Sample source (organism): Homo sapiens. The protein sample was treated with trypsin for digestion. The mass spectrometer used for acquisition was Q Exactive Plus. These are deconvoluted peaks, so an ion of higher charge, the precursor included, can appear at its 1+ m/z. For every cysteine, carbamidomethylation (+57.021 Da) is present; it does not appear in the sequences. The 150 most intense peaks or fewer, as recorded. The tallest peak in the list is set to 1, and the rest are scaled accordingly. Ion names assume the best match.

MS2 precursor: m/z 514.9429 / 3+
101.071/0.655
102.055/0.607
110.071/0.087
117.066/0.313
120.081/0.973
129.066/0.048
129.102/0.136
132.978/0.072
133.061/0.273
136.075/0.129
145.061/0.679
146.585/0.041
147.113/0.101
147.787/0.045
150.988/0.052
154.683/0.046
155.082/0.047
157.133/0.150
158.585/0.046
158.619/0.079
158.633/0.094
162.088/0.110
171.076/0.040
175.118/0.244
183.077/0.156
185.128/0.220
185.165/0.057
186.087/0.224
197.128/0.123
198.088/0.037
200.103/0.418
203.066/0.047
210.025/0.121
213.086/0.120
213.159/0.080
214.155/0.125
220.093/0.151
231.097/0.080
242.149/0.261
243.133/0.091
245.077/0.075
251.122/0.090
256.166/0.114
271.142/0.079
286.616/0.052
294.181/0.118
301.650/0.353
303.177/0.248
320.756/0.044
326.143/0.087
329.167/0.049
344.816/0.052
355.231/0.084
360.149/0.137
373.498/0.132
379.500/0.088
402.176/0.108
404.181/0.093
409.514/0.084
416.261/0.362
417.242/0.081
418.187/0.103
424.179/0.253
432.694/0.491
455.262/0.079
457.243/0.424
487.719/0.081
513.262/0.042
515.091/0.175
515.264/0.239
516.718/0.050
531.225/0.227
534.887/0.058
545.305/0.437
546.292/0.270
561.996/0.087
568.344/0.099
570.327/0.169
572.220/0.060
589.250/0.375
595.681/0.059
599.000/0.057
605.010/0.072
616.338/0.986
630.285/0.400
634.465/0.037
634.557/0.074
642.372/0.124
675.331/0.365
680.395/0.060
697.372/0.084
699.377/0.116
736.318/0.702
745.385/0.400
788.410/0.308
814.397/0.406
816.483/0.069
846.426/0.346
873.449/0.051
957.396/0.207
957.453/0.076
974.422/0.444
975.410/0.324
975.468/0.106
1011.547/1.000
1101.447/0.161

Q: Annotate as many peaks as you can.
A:
| m/z | ion |
|---|---|
| 175.118 | y1 +R |
| 303.177 | y2 +Q |
| 416.261 | y3 +L |
| 545.305 | y4 +E |
| 616.338 | y5 +A |
| 745.385 | y6 +E |
| 846.426 | y7 +T |
| 975.468 | y8 +E |
| 200.103 | b2 +AQ |
| 271.142 | b3 +A |
| 455.262 | b5 +LA |
| 568.344 | b6 +I |
| 957.453 | y8-H2O |
| 183.077 | b2-NH3 |
| 256.166 | ALA internal |
| 101.071 | imm. Q |
| 102.055 | imm. E |

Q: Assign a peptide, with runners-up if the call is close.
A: AQALAIETEAELQR (99%)